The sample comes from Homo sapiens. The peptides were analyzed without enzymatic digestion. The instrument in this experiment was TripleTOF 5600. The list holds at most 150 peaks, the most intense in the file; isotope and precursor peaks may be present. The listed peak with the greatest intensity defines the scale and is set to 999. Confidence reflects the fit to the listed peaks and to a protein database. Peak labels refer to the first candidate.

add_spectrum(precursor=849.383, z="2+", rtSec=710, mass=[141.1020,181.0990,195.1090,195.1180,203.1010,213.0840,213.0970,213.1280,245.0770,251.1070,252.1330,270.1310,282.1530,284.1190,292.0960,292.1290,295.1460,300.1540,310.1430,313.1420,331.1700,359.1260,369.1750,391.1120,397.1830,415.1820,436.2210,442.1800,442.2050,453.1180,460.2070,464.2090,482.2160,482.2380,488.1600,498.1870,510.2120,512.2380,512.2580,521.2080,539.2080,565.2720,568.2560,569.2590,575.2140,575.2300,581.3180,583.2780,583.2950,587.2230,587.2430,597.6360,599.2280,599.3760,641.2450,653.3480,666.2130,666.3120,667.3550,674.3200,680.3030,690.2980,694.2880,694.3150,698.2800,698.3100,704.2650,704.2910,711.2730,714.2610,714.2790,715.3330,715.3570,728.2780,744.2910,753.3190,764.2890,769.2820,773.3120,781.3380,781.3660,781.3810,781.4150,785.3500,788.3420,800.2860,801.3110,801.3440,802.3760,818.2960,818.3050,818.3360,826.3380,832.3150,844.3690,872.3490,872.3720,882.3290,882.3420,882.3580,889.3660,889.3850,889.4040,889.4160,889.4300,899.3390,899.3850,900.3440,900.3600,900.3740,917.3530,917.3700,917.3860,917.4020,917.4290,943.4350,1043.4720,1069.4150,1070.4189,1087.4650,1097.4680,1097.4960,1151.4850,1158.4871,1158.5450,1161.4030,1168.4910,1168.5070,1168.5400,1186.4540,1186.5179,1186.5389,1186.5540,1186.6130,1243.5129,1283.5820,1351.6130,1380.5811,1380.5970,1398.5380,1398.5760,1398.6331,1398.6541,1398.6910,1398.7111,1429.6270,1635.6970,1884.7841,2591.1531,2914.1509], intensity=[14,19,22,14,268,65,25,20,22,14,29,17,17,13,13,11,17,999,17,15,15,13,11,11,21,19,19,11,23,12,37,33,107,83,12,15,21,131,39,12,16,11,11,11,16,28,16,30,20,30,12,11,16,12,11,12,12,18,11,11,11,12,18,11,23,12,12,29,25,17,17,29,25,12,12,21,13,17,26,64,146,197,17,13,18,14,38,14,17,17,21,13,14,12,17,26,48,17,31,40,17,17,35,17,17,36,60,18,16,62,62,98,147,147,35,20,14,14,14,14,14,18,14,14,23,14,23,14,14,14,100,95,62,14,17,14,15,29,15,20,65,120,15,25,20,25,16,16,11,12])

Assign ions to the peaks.
ion	m/z
internal PP	195.11
y2+	203.10
internal PD	213.08
internal ED	245.08
y3-H2O+	282.15
internal APD	284.12
y3+	300.15
internal PDP	310.14
b3-H2O+	313.14
b3+	331.17
y4-H2O+	397.18
y4+	415.18
b4-H2O+	442.21
b4+	460.21
internal EDEN	488.16
y5+	512.24
y6-H2O+	565.27
b5+	575.23
y6+	583.28
y7-H2O+	666.31
b6+	704.29
y8+	781.37
b15-NH3++	788.34
b7-H2O+	800.29
b7-NH3+	801.31
b7+	818.31
a8+	889.39
b8-H2O+	899.39
b8-NH3+	900.36
b8-H2O+ iso1	900.37
b8+	917.39
b10-H2O+	1097.50
b11-H2O+	1168.51
b11+	1186.52
b12+	1283.58
b13-H2O+	1380.60
b13+	1398.58

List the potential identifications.
DSKEDENVPTAPDPPS
Probability correct: 99%
Not ruled out: none found

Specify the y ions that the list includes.
y2, y3, y4, y5, y6 and y8.

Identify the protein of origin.
Tax1-binding protein 1 (TAX1BP1, Q86VP1), residues 693 to 708.

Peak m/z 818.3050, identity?
The annotation at m/z 818.3050 is b7+, which stands for the first 7 residues (DSKEDEN), charge 1+.

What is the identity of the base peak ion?
The signal at m/z 300.1540 corresponds to y3+, namely the last 3 residues (PPS), charge 1+.